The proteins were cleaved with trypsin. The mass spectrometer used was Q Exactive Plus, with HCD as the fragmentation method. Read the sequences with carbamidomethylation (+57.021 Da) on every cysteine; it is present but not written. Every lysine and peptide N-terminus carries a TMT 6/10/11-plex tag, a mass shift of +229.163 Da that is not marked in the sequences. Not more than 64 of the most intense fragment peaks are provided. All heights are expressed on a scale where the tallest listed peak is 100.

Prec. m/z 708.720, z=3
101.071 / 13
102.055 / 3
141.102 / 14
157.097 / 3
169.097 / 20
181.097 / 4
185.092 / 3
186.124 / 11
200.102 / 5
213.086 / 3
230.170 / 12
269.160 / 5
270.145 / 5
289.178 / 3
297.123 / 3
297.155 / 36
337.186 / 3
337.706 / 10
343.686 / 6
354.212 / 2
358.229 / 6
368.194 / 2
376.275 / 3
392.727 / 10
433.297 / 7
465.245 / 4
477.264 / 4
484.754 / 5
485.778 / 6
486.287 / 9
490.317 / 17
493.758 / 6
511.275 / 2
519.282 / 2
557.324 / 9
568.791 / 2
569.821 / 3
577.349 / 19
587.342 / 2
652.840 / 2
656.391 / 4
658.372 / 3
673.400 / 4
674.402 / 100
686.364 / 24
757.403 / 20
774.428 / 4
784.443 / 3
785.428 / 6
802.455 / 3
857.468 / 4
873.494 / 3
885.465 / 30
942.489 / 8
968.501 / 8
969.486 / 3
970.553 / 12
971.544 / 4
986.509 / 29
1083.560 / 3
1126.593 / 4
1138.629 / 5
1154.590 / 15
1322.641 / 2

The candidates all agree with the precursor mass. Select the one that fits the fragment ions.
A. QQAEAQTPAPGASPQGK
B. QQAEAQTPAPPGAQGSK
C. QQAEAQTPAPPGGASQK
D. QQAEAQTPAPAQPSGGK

D

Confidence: 0.99
Matched peaks: immonium Q = 101.071, immonium E = 102.055, int PA-28 = 141.102, int PS-28 = 157.097, int PA = 169.097, int PS = 185.092, int QA = 200.102, tag ion = 230.170, int TPA = 270.145, y4^2+ = 289.178, int PAQ = 297.155, int PAPA = 337.186, y5^2+ = 337.706, b1 = 358.229, int APAQ = 368.194, y1 = 376.275, y6-18^2+ = 392.727, y2 = 433.297, int PAPAQ = 465.245, y8-17^2+ = 477.264, y8^2+ = 485.778, b2 = 486.287, y3 = 490.317, b3 = 557.324, y10^2+ = 569.821, y4 = 577.349, y5-18 = 656.391, a4 = 658.372, y5 = 674.402, b4 = 686.364, b5 = 757.403, y6-18 = 784.443, y6-17 = 785.428, y6 = 802.455, a6 = 857.468, y7 = 873.494, b6 = 885.465, b7-18 = 968.501, b7-17 = 969.486, y8 = 970.553, b7 = 986.509, b8 = 1083.560, y10 = 1138.629, b9 = 1154.590